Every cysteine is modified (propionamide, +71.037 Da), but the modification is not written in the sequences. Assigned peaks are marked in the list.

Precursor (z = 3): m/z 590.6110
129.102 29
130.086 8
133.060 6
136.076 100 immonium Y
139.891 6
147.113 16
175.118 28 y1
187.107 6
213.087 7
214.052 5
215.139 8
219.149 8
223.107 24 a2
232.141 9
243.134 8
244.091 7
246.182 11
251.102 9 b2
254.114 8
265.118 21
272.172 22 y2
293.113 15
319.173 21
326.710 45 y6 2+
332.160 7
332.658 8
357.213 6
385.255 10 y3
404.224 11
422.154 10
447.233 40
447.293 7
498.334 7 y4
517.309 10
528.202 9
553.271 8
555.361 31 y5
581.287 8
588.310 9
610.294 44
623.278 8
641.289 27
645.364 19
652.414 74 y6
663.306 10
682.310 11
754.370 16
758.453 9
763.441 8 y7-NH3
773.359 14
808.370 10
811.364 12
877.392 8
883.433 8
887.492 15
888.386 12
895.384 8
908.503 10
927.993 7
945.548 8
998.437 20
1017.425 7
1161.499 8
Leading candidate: SYTM[+15.9949]M[+15.9949]GTADQPGLIPR, very likely
Molecular formula: C74H120N20O26S2
Theoretical neutral mass: 1768.8124 Da
Error: -0.7 ppm
Matched intensity: 37%
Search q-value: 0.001
From protein: Kinesin family member 13B (KIF13B, A0A3Q1NM85)
Location: 247-262
Organism: Bos taurus
Observed mass: 1768.811 Da
Probably mixed in: SSHSELLEDYYQSGR, 3+, precursor 590.94. Ions: y2 232.141, y3 319.173, y4 447.233, b5 528.202, y5 610.294, b6 641.289, b7 754.370, y6 773.359, y7 888.386, b9 998.437, y8 1017.425, b10 1161.499

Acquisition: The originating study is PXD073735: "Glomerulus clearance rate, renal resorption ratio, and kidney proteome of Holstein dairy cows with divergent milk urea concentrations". The material is from Bos taurus. Sample conditions: strain: German Holstein; material: kidney cortex and medulla; medium: total mixed ration, 15% crude protein. The digestion used trypsin. Data were collected on Q Exactive HF.